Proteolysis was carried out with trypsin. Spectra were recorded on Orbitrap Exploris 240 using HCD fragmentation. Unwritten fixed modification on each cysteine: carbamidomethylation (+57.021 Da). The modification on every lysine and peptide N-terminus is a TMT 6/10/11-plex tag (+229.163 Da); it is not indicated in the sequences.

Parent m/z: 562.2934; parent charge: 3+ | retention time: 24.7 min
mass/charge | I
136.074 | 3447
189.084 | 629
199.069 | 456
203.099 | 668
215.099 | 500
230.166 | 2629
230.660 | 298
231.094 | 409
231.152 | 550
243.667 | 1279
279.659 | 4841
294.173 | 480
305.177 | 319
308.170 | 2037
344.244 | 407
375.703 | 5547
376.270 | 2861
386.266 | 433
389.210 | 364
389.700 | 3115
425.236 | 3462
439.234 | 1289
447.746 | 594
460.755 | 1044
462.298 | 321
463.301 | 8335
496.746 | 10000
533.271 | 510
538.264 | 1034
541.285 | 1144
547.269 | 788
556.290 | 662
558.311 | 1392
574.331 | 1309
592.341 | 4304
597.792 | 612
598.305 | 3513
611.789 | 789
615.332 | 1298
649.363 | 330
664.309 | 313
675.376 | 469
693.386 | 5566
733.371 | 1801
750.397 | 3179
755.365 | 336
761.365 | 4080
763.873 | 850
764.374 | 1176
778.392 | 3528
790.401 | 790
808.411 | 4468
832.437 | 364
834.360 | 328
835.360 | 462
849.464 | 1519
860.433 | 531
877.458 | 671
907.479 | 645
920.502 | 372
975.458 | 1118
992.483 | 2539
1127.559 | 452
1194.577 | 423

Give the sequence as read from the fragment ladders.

The uncharged mass of the precursor at m/z 562.2934 (3+) is 1683.858 Da.

y series, reading in from the C-terminus, initial value water plus a proton (19.018):
y1 376.270: +357.252 = K(+229.16)
y2 463.301: +87.031 = S
y3 592.341: +129.040 = E
y4 693.386: +101.045 = T
y5 808.411: +115.025 = D
y6 907.479: +99.068 = V
y8 1127.559: +220.080 = a gap, perhaps G + Y
Delta (MH+ - last y): 557.31 = a stretch that the mass alone does not identify

From a start of one proton (1.007), the b ions read from the N-terminal end:
b1 386.266: +385.259 = R with the terminal +229.16
b3 558.311: +172.045 = a gap, perhaps D + G
b4 615.332: +57.021 = G
b5 778.392: +163.060 = Y
b6 877.458: +99.066 = V
b7 992.483: +115.025 = D

These singly charged ions give only part of the sequence: R[172.045 Da]GYVDTESK.

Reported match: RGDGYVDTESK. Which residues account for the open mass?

172.045: GD, 172.048 by calculation
Its calculated mass is 1683.883 Da, and the precursor gives 1683.858.

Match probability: 99%
Ion assignments: 496.746 (b7++), 463.301 (y2), 693.386 (y4), 279.659 (b3++), 808.411 (y5), 592.341 (y3), 761.365 (b5-NH3), 778.392 (b5), 598.305 (b4-NH3), 136.074 (imm Y), 750.397 (a5), 389.700 (b5++), 376.270 (y1), 230.166 (intact tag), 992.483 (b7), 308.170 (b4++), 849.464 (a6), 558.311 (b3), 574.331 (y3-H2O), 615.332 (b4), 439.234 (b6++), 541.285 (b3-NH3), 975.458 (b7-NH3), 538.264 (b8-H2O++), 790.401 (y5-H2O), 611.789 (b9++), 547.269 (b8++), 877.458 (b6), 203.099 (int(TE-CO)), 556.290 (prec-H2O+++), 907.479 (y6), 860.433 (b6-NH3), 215.099 (int(VD)), 675.376 (y4-H2O), 1127.559 (y8), 386.266 (b1), 231.094 (int(TE))